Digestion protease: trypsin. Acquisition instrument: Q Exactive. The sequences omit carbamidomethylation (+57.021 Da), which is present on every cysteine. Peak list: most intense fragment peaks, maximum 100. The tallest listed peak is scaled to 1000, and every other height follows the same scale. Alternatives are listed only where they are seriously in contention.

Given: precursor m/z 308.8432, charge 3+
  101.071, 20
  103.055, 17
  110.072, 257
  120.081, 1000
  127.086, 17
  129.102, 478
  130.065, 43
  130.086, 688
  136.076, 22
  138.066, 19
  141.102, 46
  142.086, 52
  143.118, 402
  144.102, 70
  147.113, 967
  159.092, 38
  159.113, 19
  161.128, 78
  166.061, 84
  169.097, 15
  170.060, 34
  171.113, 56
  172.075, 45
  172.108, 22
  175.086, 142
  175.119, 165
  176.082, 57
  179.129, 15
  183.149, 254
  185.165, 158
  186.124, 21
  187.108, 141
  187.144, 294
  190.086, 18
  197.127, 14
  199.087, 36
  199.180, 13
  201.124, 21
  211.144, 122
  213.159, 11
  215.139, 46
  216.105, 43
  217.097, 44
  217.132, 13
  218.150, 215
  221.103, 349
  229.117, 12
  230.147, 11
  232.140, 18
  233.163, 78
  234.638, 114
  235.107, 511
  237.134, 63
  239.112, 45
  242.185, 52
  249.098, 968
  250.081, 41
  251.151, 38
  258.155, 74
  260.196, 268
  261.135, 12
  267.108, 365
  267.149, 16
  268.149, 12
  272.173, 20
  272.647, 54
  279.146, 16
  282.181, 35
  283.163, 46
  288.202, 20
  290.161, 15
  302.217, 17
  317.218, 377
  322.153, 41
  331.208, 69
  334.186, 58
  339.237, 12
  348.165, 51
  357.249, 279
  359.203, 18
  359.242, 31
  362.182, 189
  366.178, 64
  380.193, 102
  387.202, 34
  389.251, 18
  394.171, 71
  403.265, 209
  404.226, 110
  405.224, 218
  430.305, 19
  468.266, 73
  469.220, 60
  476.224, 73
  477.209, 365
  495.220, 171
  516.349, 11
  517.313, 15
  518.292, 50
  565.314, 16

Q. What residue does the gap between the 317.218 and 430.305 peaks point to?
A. Delta = 113.087; match: leucine or isoleucine (L/I) (residue mass 113.084).

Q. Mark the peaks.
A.
147.11: y1 +K
260.20: y2 +I
317.22: y3 +G
159.11: y3^2+
430.31: y4 +L
229.12: b2 +LD
366.18: b3 +H
495.22: b4 +E
129.10: y1-H2O
130.09: y1-NH3
242.19: y2-H2O
348.17: b3-H2O
477.21: b4-H2O
239.11: b4-H2O^2+
201.12: a2
362.18: internal-HEL-H2O
380.19: internal-HEL
110.07: Imm-H

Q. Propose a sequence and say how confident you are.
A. LDHELGIK
Assignment confidence: 0.98
Runners-up: none found

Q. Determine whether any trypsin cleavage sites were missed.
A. The peptide contains none.

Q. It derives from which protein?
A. isopentenyl-diphosphate Delta-isomerase (NCU07719, Q7S8S0), residues 141 to 148.

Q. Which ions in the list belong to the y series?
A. y1, y2, y3 and y4.

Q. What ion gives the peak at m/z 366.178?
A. m/z 366.178 is due to b3, that is, the first 3 residues (LDH), charge 1+.